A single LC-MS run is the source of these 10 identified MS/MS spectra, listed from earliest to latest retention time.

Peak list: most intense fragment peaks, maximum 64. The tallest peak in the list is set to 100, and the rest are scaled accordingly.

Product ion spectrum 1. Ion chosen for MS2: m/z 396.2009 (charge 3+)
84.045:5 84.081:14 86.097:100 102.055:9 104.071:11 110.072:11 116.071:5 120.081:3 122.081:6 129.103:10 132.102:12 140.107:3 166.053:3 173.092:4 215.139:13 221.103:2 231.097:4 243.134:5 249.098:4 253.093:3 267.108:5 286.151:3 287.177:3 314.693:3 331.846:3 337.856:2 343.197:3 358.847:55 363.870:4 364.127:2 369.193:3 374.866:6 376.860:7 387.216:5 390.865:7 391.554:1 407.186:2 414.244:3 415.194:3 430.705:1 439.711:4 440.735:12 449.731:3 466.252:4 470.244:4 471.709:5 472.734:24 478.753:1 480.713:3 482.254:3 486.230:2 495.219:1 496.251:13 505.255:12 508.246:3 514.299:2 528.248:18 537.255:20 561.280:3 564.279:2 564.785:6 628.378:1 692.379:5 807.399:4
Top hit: IEHDKREM(ox)I
Probability: 0.99
Calculated mass: 1185.5812 Da
Precursor neutral mass: 1185.581 Da
Annotation:
E-H2O immonium 84.05
K-NH3 immonium 84.08
L/I immonium 86.10
E immonium 102.06
H immonium 110.07
y1 132.10
a2 215.14
b2 243.13
int. EH-H2O 249.10
int. HD 253.09
int. EH 267.11
int. RE 286.15
parent-CH4SO 3+ 374.87
int. KRE 414.24
y7-CH4SO 2+ 440.74
y7 2+ 472.73
b4 495.22
y8-CH4SO 2+ 505.26
b8 2+ 528.25
y8 2+ 537.26
int. KREM(ox) 561.28
y4 564.28
y5-CH4SO 628.38
y5 692.38
y6 807.40

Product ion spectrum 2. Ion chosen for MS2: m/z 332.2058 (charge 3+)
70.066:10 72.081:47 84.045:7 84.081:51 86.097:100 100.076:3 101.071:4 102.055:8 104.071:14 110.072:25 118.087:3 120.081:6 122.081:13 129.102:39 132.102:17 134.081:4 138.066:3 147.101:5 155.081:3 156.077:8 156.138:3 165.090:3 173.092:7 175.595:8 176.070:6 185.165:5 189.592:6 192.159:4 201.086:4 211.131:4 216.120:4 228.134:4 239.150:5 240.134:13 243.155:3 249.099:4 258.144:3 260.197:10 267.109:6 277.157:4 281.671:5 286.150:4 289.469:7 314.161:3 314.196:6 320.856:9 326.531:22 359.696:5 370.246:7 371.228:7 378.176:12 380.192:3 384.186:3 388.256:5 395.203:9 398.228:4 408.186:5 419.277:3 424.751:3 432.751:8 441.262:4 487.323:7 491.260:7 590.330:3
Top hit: KEHLVQKL
Probability: 0.99
Calculated mass: 993.5971 Da
Precursor neutral mass: 993.596 Da
Annotation:
V immonium 72.08
E-H2O immonium 84.05
K-NH3 immonium 84.08
L/I immonium 86.10
Q immonium 101.07
E immonium 102.06
H immonium 110.07
y1 132.10
b3-NH3 2+ 189.59
int. VQ 228.13
b2-H2O 240.13
int. EH-H2O 249.10
b2 258.14
y2 260.20
int. EH 267.11
parent-NH3 3+ 326.53
b6-NH3 2+ 359.70
y3-H2O 370.25
y3-NH3 371.23
b3-NH3 378.18
int. EHL 380.19
y3 388.26
b3 395.20
y7-H2O 2+ 424.75
y4 487.32
b4-NH3 491.26
b5-NH3 590.33

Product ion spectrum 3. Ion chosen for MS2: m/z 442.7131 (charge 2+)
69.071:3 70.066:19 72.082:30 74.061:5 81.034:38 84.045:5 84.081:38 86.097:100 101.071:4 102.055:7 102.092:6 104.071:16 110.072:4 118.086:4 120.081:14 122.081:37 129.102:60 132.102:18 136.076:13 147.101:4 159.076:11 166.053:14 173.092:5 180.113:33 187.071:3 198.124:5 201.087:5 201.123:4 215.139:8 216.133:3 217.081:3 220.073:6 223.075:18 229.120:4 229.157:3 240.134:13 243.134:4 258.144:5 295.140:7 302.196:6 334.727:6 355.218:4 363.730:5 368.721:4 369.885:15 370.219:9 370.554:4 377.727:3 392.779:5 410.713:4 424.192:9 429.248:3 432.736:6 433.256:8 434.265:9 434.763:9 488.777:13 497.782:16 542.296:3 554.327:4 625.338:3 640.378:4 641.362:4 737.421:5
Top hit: KETVGFGM(ox)
Probability: 0.90
Calculated mass: 883.4110 Da
Precursor neutral mass: 883.412 Da
Annotation:
V immonium 72.08
T immonium 74.06
E-H2O immonium 84.05
K-NH3 immonium 84.08
E immonium 102.06
F immonium 120.08
y2-CH4SO 159.08
y1 166.05
y2 223.08
b2-H2O 240.13
b2 258.14
parent-CH4SO 2+ 410.71

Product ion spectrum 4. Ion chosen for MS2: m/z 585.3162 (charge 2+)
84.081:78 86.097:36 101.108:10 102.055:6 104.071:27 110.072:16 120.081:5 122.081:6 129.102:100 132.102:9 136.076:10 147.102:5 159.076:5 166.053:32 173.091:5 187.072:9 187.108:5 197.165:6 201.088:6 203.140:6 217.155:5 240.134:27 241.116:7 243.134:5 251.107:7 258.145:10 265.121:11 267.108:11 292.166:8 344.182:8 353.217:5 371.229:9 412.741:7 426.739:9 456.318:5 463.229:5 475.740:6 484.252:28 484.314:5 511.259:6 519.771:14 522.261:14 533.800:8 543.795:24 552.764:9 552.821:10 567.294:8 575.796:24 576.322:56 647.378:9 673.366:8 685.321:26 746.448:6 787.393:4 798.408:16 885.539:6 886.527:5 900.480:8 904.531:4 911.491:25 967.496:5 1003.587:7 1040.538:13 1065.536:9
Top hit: KERNPNIDAL
Probability: 0.90
Calculated mass: 1168.6200 Da
Precursor neutral mass: 1168.618 Da
Annotation:
K-NH3 immonium 84.08
L/I immonium 86.10
a1 101.11
E immonium 102.06
y1 132.10
y2 203.14
b2-H2O 240.13
b2-NH3 241.12
b2 258.15
b7 2+ 426.74
b8-NH3 2+ 475.74
b8 2+ 484.25
b4-NH3 511.26
b9 2+ 519.77
b8 967.50

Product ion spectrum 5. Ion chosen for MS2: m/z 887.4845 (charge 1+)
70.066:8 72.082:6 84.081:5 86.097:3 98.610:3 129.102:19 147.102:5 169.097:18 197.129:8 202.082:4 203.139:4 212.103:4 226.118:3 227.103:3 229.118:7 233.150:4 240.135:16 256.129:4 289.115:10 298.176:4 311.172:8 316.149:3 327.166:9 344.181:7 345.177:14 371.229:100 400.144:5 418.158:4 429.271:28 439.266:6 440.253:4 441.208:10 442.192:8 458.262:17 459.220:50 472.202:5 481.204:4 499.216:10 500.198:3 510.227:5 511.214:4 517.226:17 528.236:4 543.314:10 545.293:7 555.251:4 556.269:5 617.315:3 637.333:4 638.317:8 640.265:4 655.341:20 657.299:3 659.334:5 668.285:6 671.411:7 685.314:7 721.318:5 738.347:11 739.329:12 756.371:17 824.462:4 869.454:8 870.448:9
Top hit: SEKNPVTL
Probability: 0.99
Calculated mass: 886.4760 Da
Precursor neutral mass: 886.477 Da
Annotation:
P immonium 70.07
V immonium 72.08
K-NH3 immonium 84.08
L/I immonium 86.10
y2 233.15
int. PVT 298.18
int. NPV 311.17
b3 345.18
y4 429.27
int. KNPV 439.27
b4-H2O 441.21
b4-NH3 442.19
b4 459.22
y5 543.31
b5 556.27
b6-H2O 637.33
b6-NH3 638.32
b6 655.34
y6 671.41
Likely co-fragmented peptide: VESNSPAAL (1+), giving y2 203.14, b2 229.12, b3 316.15, y4 371.23, y5 458.26, b5 517.23, y7 659.33, b7 685.31

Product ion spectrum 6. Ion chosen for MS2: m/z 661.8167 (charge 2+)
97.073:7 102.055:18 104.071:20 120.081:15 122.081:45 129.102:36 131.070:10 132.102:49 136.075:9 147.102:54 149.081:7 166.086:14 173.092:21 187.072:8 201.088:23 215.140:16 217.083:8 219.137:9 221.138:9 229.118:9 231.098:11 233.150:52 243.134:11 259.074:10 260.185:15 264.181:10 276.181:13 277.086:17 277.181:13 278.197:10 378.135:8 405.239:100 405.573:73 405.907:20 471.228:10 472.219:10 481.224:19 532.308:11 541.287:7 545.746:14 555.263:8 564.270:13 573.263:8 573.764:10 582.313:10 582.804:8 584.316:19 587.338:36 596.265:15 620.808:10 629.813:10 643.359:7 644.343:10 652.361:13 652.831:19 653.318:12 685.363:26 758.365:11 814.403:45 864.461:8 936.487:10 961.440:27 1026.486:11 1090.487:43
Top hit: AENRLTEM(ox)ETL
Probability: 0.99
Calculated mass: 1321.6184 Da
Precursor neutral mass: 1321.619 Da
Annotation:
E immonium 102.06
y1 132.10
a2 173.09
b2 201.09
y2-H2O 215.14
y2 233.15
int. TEM(ox) 378.14
b4 471.23
b8-H2O 2+ 472.22
b8 2+ 481.22
b9 2+ 545.75
b5 584.32
b10 2+ 596.27
parent-CH4SO 2+ 629.81
b6 685.36
b7 814.40
b8 961.44
b9-CH4SO 1026.49
b9 1090.49

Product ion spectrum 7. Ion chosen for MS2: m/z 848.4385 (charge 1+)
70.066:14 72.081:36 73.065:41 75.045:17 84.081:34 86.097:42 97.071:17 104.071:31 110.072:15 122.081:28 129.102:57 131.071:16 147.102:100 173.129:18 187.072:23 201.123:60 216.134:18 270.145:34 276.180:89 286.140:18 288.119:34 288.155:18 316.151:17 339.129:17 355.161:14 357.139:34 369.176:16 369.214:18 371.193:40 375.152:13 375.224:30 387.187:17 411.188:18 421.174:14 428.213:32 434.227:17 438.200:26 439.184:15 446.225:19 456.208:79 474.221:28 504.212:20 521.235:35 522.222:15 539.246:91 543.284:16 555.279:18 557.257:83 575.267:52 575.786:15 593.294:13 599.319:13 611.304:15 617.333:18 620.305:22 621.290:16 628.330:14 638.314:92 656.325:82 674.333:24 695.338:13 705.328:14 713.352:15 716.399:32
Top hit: GETSVTVGV
Probability: 0.99
Calculated mass: 847.4287 Da
Precursor neutral mass: 847.431 Da
Annotation:
V immonium 72.08
b2 187.07
int. TSV-H2O 270.15
b3 288.12
int. TSV 288.16
b4-H2O 357.14
b4 375.15
y4 375.22
a5 446.23
b5-H2O 456.21
b5 474.22
b6-H2O 557.26
b6 575.27
b7-H2O 656.33
b7 674.33
b8-H2O 713.35

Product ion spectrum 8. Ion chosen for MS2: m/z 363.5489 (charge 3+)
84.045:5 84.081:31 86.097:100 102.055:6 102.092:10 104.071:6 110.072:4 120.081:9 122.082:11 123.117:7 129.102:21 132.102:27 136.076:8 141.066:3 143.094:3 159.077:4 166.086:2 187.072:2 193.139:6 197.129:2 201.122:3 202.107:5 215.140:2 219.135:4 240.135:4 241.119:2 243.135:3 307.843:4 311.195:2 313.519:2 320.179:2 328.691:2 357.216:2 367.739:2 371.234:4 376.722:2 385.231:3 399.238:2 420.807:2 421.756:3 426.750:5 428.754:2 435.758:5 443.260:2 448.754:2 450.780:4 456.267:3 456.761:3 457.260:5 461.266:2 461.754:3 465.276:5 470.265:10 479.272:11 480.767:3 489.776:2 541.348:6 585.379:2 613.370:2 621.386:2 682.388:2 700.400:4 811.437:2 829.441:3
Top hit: KELERLTSL
Probability: 0.99
Calculated mass: 1087.6237 Da
Precursor neutral mass: 1087.625 Da
Annotation:
E-H2O immonium 84.05
K-NH3 immonium 84.08
L/I immonium 86.10
E immonium 102.06
y1 132.10
int. LT-H2O 197.13
y2-H2O 201.12
int. LT 215.14
y2 219.14
b2-H2O 240.14
b2-NH3 241.12
int. EL 243.14
y3 320.18
b5 2+ 328.69
b3 371.23
b6-NH3 2+ 376.72
b6 2+ 385.23
int. LER 399.24
b7-H2O 2+ 426.75
b7 2+ 435.76
b8-H2O 2+ 470.27
b8 2+ 479.27
y8 2+ 480.77
y6-H2O 700.40

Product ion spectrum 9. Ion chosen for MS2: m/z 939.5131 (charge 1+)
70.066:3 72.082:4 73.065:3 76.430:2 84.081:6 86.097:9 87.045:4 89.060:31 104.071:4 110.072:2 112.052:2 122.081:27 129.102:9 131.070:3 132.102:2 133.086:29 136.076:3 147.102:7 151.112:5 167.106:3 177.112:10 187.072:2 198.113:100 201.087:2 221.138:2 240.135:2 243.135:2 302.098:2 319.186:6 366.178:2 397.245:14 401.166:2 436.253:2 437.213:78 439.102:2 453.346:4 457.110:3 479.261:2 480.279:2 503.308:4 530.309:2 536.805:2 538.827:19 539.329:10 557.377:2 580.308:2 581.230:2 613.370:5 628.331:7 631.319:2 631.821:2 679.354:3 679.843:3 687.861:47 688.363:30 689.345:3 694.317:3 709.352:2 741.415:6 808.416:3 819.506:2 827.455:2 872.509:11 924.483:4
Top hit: VEHLTEVL
Probability: 0.85
Calculated mass: 938.5073 Da
Precursor neutral mass: 938.506 Da
Annotation:
V immonium 72.08
L/I immonium 86.10
H immonium 110.07
y1 132.10
b3 366.18
b4 479.26
b5 580.31
b6 709.35
b7 808.42

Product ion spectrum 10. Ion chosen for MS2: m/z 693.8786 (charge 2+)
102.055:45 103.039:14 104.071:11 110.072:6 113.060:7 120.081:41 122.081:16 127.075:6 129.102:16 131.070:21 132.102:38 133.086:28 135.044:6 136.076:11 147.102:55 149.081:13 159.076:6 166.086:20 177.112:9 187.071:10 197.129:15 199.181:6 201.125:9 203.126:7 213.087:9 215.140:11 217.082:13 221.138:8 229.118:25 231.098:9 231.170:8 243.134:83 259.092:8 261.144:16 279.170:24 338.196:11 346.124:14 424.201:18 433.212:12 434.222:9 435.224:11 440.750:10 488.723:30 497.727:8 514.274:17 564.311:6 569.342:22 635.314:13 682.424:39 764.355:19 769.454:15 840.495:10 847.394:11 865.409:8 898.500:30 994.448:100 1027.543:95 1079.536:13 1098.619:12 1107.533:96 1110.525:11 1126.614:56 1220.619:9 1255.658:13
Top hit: REIGLLSEEVEL
Probability: 0.99
Calculated mass: 1385.7402 Da
Precursor neutral mass: 1385.743 Da
Annotation:
E immonium 102.06
y1 132.10
y2-H2O 243.13
y2 261.14
int. SEE 346.12
b8-H2O 2+ 440.75
b9 2+ 514.27
b5 569.34
b6 682.42
b7 769.45
b8 898.50
b9 1027.54
a10 1098.62
b10 1126.61
b11 1255.66

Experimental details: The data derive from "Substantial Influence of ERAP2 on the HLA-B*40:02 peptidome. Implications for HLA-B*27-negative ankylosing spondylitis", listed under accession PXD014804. Species: Homo sapiens. HLA class I peptides immunopurified from 1x10^9 cells with W6/32 antibody, eluted with 1% TFA, 5 kDa filtered; Reprosil C18-Aqua capillary column, 180 min 7-40% acetonitrile gradient, Q Exactive Plus data-dependent MS/MS. Recorded for this sample: strain: HMy2.C1R transfected with HLA-B*40:02; material: B lymphoblastoid cells; extract: HLA class I-bound peptides (W6/32 immunoaffinity, acid elution). The peptides under study were measured in the absence of a protease digestion step. Note that fragmentation was by HCD.